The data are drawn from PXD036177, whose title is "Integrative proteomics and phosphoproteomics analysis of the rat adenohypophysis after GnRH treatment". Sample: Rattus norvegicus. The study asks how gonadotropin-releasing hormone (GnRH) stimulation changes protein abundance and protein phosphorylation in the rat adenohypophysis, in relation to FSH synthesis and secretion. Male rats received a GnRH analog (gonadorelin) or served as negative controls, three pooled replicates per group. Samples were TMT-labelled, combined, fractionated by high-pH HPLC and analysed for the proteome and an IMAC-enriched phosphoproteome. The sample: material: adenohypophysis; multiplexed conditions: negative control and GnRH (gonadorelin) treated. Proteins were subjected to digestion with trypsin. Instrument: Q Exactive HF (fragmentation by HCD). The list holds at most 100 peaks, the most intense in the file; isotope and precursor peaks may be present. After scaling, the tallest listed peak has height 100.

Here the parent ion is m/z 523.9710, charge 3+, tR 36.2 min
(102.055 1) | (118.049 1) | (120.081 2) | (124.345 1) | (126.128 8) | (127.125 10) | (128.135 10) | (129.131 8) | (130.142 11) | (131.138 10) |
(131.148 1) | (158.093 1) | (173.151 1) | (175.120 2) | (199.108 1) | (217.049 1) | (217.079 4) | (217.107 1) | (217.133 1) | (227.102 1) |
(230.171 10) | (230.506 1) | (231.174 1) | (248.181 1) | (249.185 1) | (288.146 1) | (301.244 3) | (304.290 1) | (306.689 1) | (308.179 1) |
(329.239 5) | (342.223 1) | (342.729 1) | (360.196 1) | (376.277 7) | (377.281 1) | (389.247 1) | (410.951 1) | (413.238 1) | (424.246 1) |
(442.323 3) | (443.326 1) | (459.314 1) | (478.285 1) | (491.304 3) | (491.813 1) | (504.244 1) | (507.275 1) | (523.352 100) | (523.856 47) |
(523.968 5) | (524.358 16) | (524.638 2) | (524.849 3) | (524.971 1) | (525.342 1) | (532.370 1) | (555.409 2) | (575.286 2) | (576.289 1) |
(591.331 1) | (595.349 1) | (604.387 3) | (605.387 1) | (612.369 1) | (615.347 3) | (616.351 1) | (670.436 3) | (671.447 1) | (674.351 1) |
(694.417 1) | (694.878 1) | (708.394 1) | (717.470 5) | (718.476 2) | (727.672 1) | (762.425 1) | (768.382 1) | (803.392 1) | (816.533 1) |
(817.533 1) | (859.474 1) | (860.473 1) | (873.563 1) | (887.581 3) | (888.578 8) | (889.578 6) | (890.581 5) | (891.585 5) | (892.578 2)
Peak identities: 175.120: y1 +R | 389.247: y3 +IT | 615.347: y5 +PE | 308.179: y5++ | 762.425: y6 +F | 859.474: y7 +P | 612.369: b3 +[+229.1629]-RPE | 306.689: b3++ | 478.285: b6++ +VPF | 591.331: b8++ +PE | 158.093: y1-NH3 | 595.349: b3-NH3 | 694.417: b4-NH3 | 102.055: E immonium | 120.081: F immonium | 230.171: cleaved tag | 126.128: reporter | 127.125: reporter | 128.135: reporter | 129.131: reporter | 130.142: reporter | 131.138: reporter | 131.148: reporter | 231.174: cleaved tag iso1 | 616.351: y5 iso1 | 860.473: y7 iso1
Best hit: [+229.1629]-RPEVPFPEITR, almost certain
Monoisotopic mass: 1568.8878 Da | Backbone bonds with an ion: 6 of 10 | Protein: High mobility group protein 20A (Hmg20a, A0A8I6ATE6) | Location: 128-138 | Organism: Rattus norvegicus
Likely interfering peptide: [+229.1629]-NC[+57.0215]AVEFNFGQR/3 at m/z 524.26, with 504.244: b2 | 575.286: b3 | 674.351: b4 | 768.382: y6 | 803.392: b5